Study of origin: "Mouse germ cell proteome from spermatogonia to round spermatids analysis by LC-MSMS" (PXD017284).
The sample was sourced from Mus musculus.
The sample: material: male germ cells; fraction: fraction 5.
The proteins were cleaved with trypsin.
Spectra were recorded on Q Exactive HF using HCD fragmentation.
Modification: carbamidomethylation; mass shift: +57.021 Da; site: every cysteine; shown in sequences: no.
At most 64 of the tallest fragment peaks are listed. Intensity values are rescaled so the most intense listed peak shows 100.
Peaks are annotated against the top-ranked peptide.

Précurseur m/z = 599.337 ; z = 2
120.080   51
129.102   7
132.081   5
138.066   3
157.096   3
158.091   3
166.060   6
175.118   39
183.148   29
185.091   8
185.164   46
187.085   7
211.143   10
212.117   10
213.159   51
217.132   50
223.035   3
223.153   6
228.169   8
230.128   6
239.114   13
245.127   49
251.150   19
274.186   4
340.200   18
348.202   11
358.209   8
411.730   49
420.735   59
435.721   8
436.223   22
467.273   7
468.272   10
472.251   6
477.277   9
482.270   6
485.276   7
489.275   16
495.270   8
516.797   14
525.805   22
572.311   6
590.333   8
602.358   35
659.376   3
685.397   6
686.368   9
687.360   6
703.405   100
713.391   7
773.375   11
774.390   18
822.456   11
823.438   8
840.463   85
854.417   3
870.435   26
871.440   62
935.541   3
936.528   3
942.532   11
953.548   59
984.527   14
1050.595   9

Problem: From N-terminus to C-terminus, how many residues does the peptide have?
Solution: 10 amino acid residues.

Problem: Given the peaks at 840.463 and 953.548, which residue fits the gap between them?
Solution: A gap of 113.085 fits leucine or isoleucine (L/I), residue mass 113.084.

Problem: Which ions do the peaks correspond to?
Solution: 120.08 = F immonium; 158.09 = y1-NH3+; 175.12 = y1+; 183.15 = int(PL-CO); 211.14 = int(PL); 217.13 = a2+; 223.15 = int(LH-CO); 239.11 = int(HT); 245.13 = b2+; 251.15 = int(LH); 274.19 = y2+; 340.20 = b3-H2O+; 348.20 = int(PLH); 358.21 = b3+; 411.73 = y7-H2O++; 420.74 = y7++; 467.27 = a4+; 468.27 = y8-H2O++; 472.25 = y4-NH3+; 477.28 = y8++; 489.28 = y4+; 495.27 = b4+; 516.80 = y9-H2O++; 525.81 = y9++; 590.33 = parent-H2O++; 602.36 = y5+; 685.40 = y6-H2O+; 703.41 = y6+; 822.46 = y7-H2O+; 823.44 = b7+; 840.46 = y7+; 935.54 = y8-H2O+; 936.53 = y8-NH3+; 953.55 = y8+; 1050.60 = y9+

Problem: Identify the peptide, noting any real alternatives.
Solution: FPLHTINTVR
How sure: very strong
Alternatives: none found